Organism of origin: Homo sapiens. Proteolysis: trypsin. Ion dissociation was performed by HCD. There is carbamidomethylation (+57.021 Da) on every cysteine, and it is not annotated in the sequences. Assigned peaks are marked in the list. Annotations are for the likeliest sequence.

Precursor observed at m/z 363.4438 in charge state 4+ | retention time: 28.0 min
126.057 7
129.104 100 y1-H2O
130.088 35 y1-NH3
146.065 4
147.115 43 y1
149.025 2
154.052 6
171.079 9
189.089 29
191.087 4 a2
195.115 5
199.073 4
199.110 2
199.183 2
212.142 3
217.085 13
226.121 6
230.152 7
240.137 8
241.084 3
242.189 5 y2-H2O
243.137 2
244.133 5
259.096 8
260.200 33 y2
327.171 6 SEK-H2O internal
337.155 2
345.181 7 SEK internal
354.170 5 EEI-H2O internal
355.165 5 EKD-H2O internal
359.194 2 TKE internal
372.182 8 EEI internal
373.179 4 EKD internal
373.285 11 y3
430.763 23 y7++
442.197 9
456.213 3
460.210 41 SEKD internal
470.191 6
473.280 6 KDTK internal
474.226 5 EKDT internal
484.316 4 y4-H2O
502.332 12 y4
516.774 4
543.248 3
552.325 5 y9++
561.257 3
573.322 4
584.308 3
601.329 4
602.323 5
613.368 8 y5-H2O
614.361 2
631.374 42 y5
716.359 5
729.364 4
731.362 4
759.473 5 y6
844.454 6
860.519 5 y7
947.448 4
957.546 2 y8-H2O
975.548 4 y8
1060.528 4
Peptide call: MSEKDTKEEILK (confident, 99%)
Molecular formula: C61H107N15O23S
Explained intensity: 68%
Cleavages seen: 9 of 11
Measured neutral mass: 1449.746 Da